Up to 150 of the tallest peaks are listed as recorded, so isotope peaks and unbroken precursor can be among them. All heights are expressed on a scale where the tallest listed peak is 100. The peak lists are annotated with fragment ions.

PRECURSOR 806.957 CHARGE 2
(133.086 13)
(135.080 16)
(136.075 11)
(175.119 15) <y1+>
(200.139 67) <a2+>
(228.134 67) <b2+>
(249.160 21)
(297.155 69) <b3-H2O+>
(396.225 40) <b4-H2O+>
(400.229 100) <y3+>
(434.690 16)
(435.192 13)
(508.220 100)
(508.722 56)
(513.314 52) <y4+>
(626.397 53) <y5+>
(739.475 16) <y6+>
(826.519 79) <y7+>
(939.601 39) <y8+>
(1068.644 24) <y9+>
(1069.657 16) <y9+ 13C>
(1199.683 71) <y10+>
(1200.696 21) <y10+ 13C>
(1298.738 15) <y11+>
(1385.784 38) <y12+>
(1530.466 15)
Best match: NLSVMELSILLPQR
How sure: firm
Mods: none
Share of listed intensity explained: 75%
Observed mass: 1611.899 Da
Order not fixed by the main ion series: N1-L2, P12-Q13

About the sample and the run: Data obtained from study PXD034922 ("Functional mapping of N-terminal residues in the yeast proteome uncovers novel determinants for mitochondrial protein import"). The sample under study is from Saccharomyces cerevisiae. Sample conditions: strain: BY4741; material: cells; genotype: NAT3-protein A tagged; treatment: bait Nat3p (NatB); extract: IgG affinity purification of translating ribosomes (sel-TRAP). Cleaved with trypsin. Fragmentation was carried out by HCD, with Q Exactive as the instrument.